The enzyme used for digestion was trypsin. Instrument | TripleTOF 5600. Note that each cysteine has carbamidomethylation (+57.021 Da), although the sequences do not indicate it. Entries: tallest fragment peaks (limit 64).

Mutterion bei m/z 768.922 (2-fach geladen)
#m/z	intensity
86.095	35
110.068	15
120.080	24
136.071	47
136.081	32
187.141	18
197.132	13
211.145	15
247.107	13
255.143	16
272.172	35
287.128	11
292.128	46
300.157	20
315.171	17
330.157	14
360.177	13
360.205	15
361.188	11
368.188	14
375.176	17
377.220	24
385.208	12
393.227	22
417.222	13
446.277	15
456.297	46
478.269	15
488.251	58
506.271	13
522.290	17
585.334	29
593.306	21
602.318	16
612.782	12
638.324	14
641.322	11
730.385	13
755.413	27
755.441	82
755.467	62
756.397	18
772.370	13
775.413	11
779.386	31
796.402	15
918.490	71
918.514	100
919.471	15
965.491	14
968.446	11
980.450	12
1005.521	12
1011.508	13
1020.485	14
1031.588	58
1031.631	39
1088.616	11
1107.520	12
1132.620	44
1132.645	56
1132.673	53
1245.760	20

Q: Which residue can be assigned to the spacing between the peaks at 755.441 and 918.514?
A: Here the gap is 163.073, a match for tyrosine (Y) with its residue mass of 163.063.

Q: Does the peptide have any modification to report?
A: No modifications to list.

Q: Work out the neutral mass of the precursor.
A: The m/z less the proton mass (1.00728), all multiplied by 2, is 1535.829 Da.

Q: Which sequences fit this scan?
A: AGYLTLYGIEALPR - 0.99

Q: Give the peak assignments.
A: 918.514 [y8], 755.441 [y7], 488.251 [b5-H2O], 1031.588 [y9], 1132.645 [y10], 292.128 [b3], 456.297 [y4], 86.095 [immonium L/I], 272.172 [y2], 585.334 [y5], 300.157 [internal GIE], 255.143 [y2-NH3], 478.269 [a5], 506.271 [b5]

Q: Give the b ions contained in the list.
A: b3 and b5.

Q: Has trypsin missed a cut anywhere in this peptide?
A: Zero.